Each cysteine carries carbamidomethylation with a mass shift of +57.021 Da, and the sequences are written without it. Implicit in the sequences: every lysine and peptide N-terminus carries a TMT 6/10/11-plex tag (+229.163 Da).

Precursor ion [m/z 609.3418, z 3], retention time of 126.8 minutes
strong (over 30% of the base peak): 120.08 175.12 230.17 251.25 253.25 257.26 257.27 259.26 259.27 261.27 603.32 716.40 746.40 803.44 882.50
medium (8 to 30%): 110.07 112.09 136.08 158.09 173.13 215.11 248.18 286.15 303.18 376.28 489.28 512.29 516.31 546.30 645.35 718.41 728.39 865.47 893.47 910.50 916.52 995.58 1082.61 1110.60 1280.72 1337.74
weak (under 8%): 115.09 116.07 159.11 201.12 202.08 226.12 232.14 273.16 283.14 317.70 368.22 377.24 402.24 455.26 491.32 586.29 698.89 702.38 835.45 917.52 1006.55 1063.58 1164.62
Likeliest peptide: FRETFLSLGGSVAGR
ID confidence: 99%
Chemical formula: C79[13C]4H133N22[15N]O23
Calculated monoisotopic mass: 1825.0049 Da
Precursor error: -0.7 ppm
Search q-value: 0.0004
From protein: Oligopeptidase A (MGAL_10B077997, A0A8B6HDJ6)
Residues: 563-577
Measured neutral mass: 1825.004 Da
Order not fixed by the main ion series: R2-E3
Explained peaks: 112.09: imm. R-NH3; 120.08: imm. F; 158.09: y1-NH3; 173.13: int. LS-CO; 175.12: y1; 201.12: int. LS; 202.08: int. GGS; 215.11: y2-NH3; 230.17: intact tag; 232.14: y2; 286.15: y3-NH3; 303.18: y3; 377.24: b1; 402.24: y4; 489.28: y5; 512.29: b6²⁺; 516.31: b2-NH3; 546.30: y6; 586.29: y7-NH3; 603.32: y7; 645.35: b3-NH3; 716.40: y8; 746.40: b4-NH3; 803.44: y9; 882.50: a5; 893.47: b5-NH3; 910.50: b5; 916.52: y10; 1006.55: b6-NH3; 1063.58: y11; 1110.60: b7; 1164.62: y12; 1280.72: b9; 1337.74: b10

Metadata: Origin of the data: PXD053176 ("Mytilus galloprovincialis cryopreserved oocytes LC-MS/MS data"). Taxonomy: Mytilus galloprovincialis. Experimental condition: material: oocytes; multiplexed conditions: seawater control, DMSO 1.5 M, ethylene glycol 1.5 M, each cryoprotectant with flash freezing or monitored slow freezing; fraction: 8. The proteins had been digested by trypsin. Acquisition instrument: LTQ Orbitrap Elite.